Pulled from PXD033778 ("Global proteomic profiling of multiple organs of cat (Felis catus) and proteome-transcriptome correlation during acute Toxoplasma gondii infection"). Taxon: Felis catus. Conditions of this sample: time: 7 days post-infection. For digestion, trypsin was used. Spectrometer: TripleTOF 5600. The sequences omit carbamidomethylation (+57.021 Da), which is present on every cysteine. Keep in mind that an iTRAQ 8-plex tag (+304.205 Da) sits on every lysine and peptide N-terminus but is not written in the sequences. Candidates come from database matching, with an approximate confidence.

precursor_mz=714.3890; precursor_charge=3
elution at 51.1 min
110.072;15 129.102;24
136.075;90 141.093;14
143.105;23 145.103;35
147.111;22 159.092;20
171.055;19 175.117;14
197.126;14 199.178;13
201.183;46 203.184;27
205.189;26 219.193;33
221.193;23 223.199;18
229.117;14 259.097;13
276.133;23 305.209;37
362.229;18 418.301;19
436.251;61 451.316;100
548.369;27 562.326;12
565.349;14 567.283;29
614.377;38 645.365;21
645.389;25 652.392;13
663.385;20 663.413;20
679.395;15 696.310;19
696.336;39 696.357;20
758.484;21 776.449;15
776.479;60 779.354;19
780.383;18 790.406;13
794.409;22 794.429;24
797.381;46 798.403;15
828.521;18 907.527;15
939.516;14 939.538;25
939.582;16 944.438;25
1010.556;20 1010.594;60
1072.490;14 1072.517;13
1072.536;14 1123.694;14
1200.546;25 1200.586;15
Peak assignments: {"y1 +K": 451.316, "y2 +Y": 614.377, "y4 +IT": 828.521, "b1 +M": 436.251, "b2 +M": 567.283, "b3 +E": 696.336, "b4 +T": 797.381, "b5 +F": 944.438, "b6 +Q": 1072.517, "b7 +Q": 1200.586, "imm(Y)": 136.075, "whole tag": 305.209}
Best match: MMETFQQLITYK (99%)
Molecular formula: C83[13C]14H157N21[15N]2O26S2; Monoisotopic mass: 2140.1522 Da; Precursor error: -3.3 ppm; Intensity explained: 32%; Cleavages seen: 10 of 11; Organism: Felis catus; Neutral mass: 2140.145 Da; Order not shown by the fragments: I9-T10